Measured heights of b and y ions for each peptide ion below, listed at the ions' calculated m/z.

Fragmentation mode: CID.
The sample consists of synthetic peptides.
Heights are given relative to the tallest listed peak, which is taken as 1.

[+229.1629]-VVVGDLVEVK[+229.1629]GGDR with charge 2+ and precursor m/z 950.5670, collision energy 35
329.239(0.310) b1
404.189(0.050) y4
428.307(0.330) b2
527.375(0.230) b3
544.817(0.010) y8^2+
584.397(0.090) b4
601.359(0.260) y9^2+
658.872(0.030) y10^2+
687.383(0.060) y11^2+
699.424(1.000) b5
736.917(0.080) y12^2+
748.976(0.100) b10^2+
761.447(0.150) y5
777.487(0.030) b11^2+
786.451(0.120) y13^2+
805.998(0.050) b12^2+
812.508(0.260) b6
860.515(0.400) y6
863.511(0.940) b13^2+
911.576(0.270) b7
989.558(0.180) y7
1040.619(0.250) b8
1088.626(0.180) y8
1139.687(0.090) b9
1201.710(0.880) y9
1316.737(0.120) y10
1373.759(0.420) y11
1472.827(0.340) y12
1496.945(0.070) b10
1553.967(0.040) b11
1571.895(0.320) y13
1610.988(0.020) b12
1726.015(0.480) b13

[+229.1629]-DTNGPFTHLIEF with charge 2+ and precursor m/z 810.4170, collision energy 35
345.197(0.030) b1
550.272(0.540) b8^2+
560.288(0.020) b3
606.814(0.870) b9^2+
617.309(0.030) b4
638.322(0.010) y11^2+
658.356(0.050) y5
663.356(0.650) b10^2+
714.362(0.060) b5
727.878(1.000) b11^2+
759.404(0.020) y6
861.430(0.060) b6
962.478(0.140) b7
1060.546(0.020) y9
1099.537(0.050) b8
1212.621(0.020) b9
1275.637(0.020) y11

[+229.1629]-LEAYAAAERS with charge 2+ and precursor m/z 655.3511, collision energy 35
262.151(0.170) y2
343.254(0.280) b1
391.194(0.030) y3
462.231(0.090) y4
472.297(0.620) b2
533.268(0.100) y5
543.334(0.300) b3
602.830(1.000) b9^2+
604.305(0.210) y6
706.397(0.450) b4
767.368(0.340) y7
777.434(0.760) b5
838.405(0.740) y8
848.472(0.740) b6
919.509(0.490) b7
967.448(0.740) y9
1048.551(0.540) b8

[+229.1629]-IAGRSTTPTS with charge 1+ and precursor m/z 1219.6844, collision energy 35
343.254(0.066) b1
414.291(0.213) b2
471.313(0.082) b3
627.414(0.656) b4
714.446(0.180) b5
749.379(0.098) y7
806.400(0.197) y8
815.494(0.262) b6
877.437(0.229) y9
916.541(0.492) b7
1013.594(0.049) b8
1114.642(1.000) b9

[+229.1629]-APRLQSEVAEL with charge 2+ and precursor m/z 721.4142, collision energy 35
301.207(0.040) b1
398.260(0.010) b2
441.772(0.010) b6^2+
506.293(0.130) b7^2+
554.361(0.010) b3
555.827(0.180) b8^2+
591.346(0.300) b9^2+
647.325(0.030) y6
655.867(1.000) b10^2+
667.445(0.010) b4
795.504(0.020) b5
1011.578(0.050) b7
1110.647(0.050) b8
1141.621(0.090) y10
1181.684(0.050) b9
1310.727(0.010) b10

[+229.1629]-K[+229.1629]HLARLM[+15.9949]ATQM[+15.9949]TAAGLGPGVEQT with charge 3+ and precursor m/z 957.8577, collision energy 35
377.167(0.010) y3
532.858(0.010) b5^2+
587.428(0.010) b1
630.309(0.140) y6
662.918(0.030) b7^2+
687.331(0.260) y7
698.437(0.030) b8^2+
724.487(0.010) b2
748.960(0.030) b9^2+
800.415(0.050) y8
812.990(0.040) b10^2+
857.436(0.090) y9
886.507(0.090) b11^2+
908.608(0.050) b4
928.473(0.120) y10
937.031(0.410) b12^2+
972.550(0.070) b13^2+
999.511(0.020) y11
1008.068(0.220) b14^2+
1036.579(0.210) b15^2+
1093.121(1.000) b16^2+
1121.632(0.610) b17^2+
1170.158(0.010) b18^2+
1198.669(0.060) b19^2+
1248.203(0.290) b20^2+
1312.724(0.170) b21^2+

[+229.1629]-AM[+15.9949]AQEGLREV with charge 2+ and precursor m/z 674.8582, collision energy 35
551.797(0.667) b8^2+
573.336(1.000) y5
616.319(1.000) b9^2+
647.338(0.333) b4
776.381(0.333) b5

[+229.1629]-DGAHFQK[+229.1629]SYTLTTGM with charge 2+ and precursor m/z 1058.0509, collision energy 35
345.197(0.215) b1
402.219(0.092) b2
473.256(0.138) b3
610.315(0.215) b4
615.834(0.031) y9^2+
621.853(0.292) b7^2+
623.307(0.015) y6
665.369(0.277) b8^2+
746.901(0.554) b9^2+
757.383(0.138) b5
786.370(0.015) y7
797.425(0.646) b10^2+
821.927(0.092) y12^2+
853.967(1.000) b11^2+
857.445(0.062) y13^2+
873.402(0.138) y8
885.442(0.338) b6
904.491(0.785) b12^2+
955.015(0.615) b13^2+
983.525(0.692) b14^2+
1230.660(0.231) y9
1242.700(0.308) b7
1329.732(0.046) b8
1358.719(0.154) y10
1492.795(0.062) b9
1505.787(0.200) y11
1593.843(0.031) b10
1642.846(0.154) y12
1706.927(0.062) b11
1713.883(0.015) y13
1770.905(0.308) y14

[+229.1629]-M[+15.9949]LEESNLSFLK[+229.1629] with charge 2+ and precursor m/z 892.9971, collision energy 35
376.276(0.800) y1
377.206(0.200) b1
489.360(0.400) y2
619.332(0.200) b3
636.428(0.400) y3
723.460(1.000) y4
748.375(0.200) b4
836.544(0.400) y5
950.587(0.400) y6
1037.619(0.800) y7
1062.534(0.200) b7
1166.662(0.800) y8
1295.704(0.400) y9
1296.634(0.200) b9
1408.788(0.400) y10
1409.718(0.400) b10

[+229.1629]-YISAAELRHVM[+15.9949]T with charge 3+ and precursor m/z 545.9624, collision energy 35
267.101(0.040) y2
366.169(0.020) y3
386.710(0.060) y6^2+
393.234(0.010) b1
451.232(0.020) y7^2+
486.750(0.060) y8^2+
503.228(0.050) y4
506.318(1.000) b2
522.269(0.030) y9^2+
567.329(0.080) b8^2+
593.350(0.020) b3
622.327(0.020) y11^2+
635.859(0.610) b9^2+
659.329(0.030) y5
664.387(0.070) b4
685.393(0.560) b10^2+
735.424(0.060) b5
758.911(0.070) b11^2+
772.413(0.030) y6
864.466(0.080) b6
901.456(0.010) y7

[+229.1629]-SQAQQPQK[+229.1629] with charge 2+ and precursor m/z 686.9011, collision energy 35
317.202(0.130) b1
365.226(0.020) y4^2+
376.276(0.340) y1
429.256(0.020) y5^2+
445.261(0.190) b2
504.334(0.080) y2
516.298(0.170) b3
601.387(1.000) y3
644.357(0.310) b4
729.446(0.130) y4
772.415(0.690) b5
857.504(0.150) y5
928.541(0.140) y6
997.526(0.170) b7
1056.600(0.100) y7

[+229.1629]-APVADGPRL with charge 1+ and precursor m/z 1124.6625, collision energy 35
442.277(1.000) y4
497.328(0.020) b3
557.304(0.010) y5
568.366(0.030) b4
683.393(0.270) b5
740.414(0.030) b6
824.462(0.040) y8
993.568(0.100) b8